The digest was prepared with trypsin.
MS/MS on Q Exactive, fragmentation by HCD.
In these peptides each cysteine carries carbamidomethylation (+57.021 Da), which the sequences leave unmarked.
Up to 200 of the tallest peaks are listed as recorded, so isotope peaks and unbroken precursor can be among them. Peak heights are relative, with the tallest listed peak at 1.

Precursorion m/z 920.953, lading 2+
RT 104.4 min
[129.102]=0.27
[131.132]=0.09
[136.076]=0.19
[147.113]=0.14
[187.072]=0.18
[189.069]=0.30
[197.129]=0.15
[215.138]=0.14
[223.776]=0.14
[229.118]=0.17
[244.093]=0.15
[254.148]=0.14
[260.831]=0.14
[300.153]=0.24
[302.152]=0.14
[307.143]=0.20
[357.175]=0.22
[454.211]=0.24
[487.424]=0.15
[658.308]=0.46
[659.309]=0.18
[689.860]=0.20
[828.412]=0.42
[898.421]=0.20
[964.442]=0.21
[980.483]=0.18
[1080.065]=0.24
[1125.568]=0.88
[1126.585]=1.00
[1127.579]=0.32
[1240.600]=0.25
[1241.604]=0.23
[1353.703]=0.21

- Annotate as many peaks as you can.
  147.113 y1 +K, 307.143 y2 +C, 454.211 y3 +F, 658.308 y5 +GF, 828.412 y7 +AV, 1125.568 y10 +PSI, 1353.703 y12 +LD, 189.069 b2 +MG, 302.152 b3 +I, 1240.600 b13, 129.102 y1-H2O, 187.072 internal GE, 229.118 internal LD, 300.153 internal IGE, 357.175 internal GIGE, 659.309 y5 iso1, 1241.604 b13 iso1

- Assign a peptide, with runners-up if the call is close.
  MGIGELDPSIAVGFFCK
Confidence in the match: 0.99

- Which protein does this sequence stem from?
  Cysteine protease ATG4B (Atg4b, Q8BGE6), residues 308 to 324.

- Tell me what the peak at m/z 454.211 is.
  m/z 454.211, ion y3, the last 3 residues (FCK), charge 1+.